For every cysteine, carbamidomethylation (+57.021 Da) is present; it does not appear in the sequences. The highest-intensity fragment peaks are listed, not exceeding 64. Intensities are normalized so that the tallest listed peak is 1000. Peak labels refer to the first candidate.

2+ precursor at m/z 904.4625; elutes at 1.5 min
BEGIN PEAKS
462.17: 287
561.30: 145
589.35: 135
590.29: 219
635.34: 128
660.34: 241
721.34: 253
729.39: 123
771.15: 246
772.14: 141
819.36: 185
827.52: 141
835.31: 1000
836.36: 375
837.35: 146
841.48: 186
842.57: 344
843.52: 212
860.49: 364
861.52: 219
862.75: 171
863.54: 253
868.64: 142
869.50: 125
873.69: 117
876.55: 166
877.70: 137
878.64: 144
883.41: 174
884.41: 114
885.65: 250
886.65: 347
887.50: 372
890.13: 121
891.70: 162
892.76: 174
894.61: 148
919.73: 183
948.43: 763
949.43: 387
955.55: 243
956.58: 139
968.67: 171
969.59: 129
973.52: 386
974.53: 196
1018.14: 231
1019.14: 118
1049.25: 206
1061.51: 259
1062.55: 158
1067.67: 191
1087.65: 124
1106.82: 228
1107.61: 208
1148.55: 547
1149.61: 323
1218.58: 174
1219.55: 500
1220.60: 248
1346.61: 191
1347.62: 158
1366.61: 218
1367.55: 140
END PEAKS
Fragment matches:
835.31 y7
948.43 y8
1148.55 y10
1219.55 y11
949.43 y8 isotope
973.52 b9
836.36 y7 isotope
860.49 b8
1149.61 y10 isotope
462.17 y4
1061.51 y9
721.34 y6
1220.60 y11 isotope
955.55 b9-H2O
660.34 b6
861.52 b8 isotope
590.29 y5
1366.61 y12
974.53 b9 isotope
1346.61 b12
1218.58 b11
1347.62 b12 isotope
1062.55 y9 isotope
561.30 a5
1367.55 y12 isotope
956.58 b9-H2O isotope
589.35 b5
1087.65 b10
729.39 b7-H2O
Proposed peptide: LSQLFASLLNMQGEEK [99%]
Molecular formula: C79H130N20O26S
Explained intensity: 57%
Cleavages seen: 9 of 15
Precursor neutral mass: 1806.910 Da

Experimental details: The proteins underwent trypsin digestion. The mass spectrometer was LTQ Orbitrap Velos. Fragments were measured at unit resolution, so match them within 0.5 m/z.